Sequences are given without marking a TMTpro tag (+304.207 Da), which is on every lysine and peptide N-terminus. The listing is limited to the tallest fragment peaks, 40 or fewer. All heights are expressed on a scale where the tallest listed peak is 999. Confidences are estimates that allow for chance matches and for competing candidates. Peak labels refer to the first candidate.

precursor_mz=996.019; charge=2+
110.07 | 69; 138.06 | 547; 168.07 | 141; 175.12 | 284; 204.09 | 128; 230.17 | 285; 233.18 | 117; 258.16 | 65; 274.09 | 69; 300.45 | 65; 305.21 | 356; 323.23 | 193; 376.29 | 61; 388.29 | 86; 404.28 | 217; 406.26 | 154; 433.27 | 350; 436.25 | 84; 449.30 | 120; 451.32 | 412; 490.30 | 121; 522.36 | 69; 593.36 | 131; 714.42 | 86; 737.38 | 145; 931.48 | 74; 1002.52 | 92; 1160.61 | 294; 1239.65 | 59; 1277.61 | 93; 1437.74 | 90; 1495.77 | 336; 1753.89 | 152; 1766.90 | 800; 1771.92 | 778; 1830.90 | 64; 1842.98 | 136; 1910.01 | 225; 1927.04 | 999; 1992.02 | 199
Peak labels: [(175.12, "y_1"), (714.42, "y_8"), (433.27, "b_1"), (490.30, "b_2"), (931.48, "b_6"), (1002.52, "b_7"), (1277.61, "b_9"), (1239.65, "y_13-CH4SO"), (1437.74, "y_15-CH4SO"), (305.21, "whole tag")]
Hits:
* QGPTNEAQM(+15.99)AAAAALAR: fairly confident
Mods: oxidation on M9 | Chemical formula: C76[13C]7H140N24[15N]2O28S | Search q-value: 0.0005 | Protein: UBX domain-containing protein 6 (UBXN6, Q9BZV1) | Position in protein: 46-62 | Species: Homo sapiens | Neutral mass: 1990.023 Da | Order taken from the database: P3-E6, Q8-M9, A10-A16

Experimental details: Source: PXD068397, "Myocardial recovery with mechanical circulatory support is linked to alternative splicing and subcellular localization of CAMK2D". Derived from Homo sapiens. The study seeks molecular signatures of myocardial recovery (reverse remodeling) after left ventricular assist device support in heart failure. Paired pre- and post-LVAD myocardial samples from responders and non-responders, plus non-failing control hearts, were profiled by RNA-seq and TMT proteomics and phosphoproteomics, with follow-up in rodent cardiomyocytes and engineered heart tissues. The proteins were cleaved with trypsin. Data were collected on Q Exactive HF-X. Note that fragments of known charge are reported as if singly charged.